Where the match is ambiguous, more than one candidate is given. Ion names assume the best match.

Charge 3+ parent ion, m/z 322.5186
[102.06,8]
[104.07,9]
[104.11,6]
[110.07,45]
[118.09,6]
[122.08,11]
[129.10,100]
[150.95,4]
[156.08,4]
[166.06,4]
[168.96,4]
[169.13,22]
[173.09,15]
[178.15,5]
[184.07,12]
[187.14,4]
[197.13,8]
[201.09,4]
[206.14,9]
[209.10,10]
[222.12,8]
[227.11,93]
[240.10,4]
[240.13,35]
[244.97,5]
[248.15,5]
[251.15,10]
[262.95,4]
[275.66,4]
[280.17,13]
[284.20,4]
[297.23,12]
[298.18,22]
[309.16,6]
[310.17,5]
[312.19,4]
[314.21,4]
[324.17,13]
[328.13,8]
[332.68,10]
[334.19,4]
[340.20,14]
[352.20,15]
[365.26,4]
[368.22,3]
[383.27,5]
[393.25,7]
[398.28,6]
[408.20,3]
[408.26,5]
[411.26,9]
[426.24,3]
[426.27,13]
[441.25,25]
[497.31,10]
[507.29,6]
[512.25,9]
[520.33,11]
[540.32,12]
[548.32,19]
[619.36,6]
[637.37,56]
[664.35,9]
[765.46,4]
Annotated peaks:
y2: 227.11
y6: 637.37
imm(H): 110.07
y4: 441.25
int. PVT: 298.18
int. PVTIH: 548.32
a2: 173.09
int. TIH: 352.20
y3: 340.20
int. PVT-18: 280.17
int. KPVT: 426.27
y5: 540.32
y2-18: 209.10
int. PVTI: 411.26
imm(E): 102.06
y6-18: 619.36
b5-18: 507.29
b2: 201.09
y7: 765.46
int. TIH-18: 334.19
int. VTI: 314.21
b4: 426.24
Rank 1: AEKPVTIHA, 99%
PTMs: none; Formula: C43H72N12O13; Calculated mass: 964.5342 Da; Precursor mass error: -0.2 ppm; Share of listed intensity explained: 49%; Protein: Insulin-like growth factor 2 mRNA-binding protein 2 (IGF2BP2, Q9Y6M1); Location: 238-246; Precursor neutral mass: 964.534 Da

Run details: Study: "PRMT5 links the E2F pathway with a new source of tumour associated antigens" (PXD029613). Sample from Homo sapiens. Conditions of this sample: strain: HCT116; material: colon cancer cells. Peptides analyzed as is, no protease digest. Data were collected on Orbitrap Fusion Lumos.